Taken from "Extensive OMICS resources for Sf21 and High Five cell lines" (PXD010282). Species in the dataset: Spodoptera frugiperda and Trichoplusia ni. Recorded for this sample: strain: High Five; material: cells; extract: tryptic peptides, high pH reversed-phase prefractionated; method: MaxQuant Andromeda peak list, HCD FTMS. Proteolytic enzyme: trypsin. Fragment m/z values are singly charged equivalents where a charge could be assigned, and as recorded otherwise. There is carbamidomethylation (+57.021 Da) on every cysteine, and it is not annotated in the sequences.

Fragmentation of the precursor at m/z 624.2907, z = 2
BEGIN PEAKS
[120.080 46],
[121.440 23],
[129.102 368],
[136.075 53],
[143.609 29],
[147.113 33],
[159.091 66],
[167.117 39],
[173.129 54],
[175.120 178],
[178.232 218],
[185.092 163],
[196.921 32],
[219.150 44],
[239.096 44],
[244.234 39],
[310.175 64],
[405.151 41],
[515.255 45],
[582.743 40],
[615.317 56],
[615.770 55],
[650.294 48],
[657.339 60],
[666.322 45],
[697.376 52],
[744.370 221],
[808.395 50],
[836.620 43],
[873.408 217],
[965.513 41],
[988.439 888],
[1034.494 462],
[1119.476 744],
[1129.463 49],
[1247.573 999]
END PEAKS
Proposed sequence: KMDESTFFSR (high, 99%)
Calculated mass: 1246.5652 Da | Bond coverage: 6 of 9 | Protein: RNA helicase (LOC113493060, A0A7E5VED3) | Location: 540-549 | Species: Trichoplusia ni | Neutral mass: 1246.567 Da
Peaks accounted for:
BEGIN PEAKS
[120.080 46] "immonium F",
[121.440 23] "?",
[129.102 368] "?",
[136.075 53] "?",
[143.609 29] "?",
[147.113 33] "?",
[159.091 66] "?",
[167.117 39] "?",
[173.129 54] "?",
[175.120 178] "y1",
[178.232 218] "?",
[185.092 163] "?",
[196.921 32] "?",
[219.150 44] "?",
[239.096 44] "?",
[244.234 39] "?",
[310.175 64] "?",
[405.151 41] "?",
[515.255 45] "?",
[582.743 40] "?",
[615.317 56] "?",
[615.770 55] "prec-NH3(2+)",
[650.294 48] "?",
[657.339 60] "y5",
[666.322 45] "?",
[697.376 52] "?",
[744.370 221] "y6",
[808.395 50] "?",
[836.620 43] "?",
[873.408 217] "y7",
[965.513 41] "?",
[988.439 888] "y8",
[1034.494 462] "?",
[1119.476 744] "y9",
[1129.463 49] "?",
[1247.573 999] "prec"
END PEAKS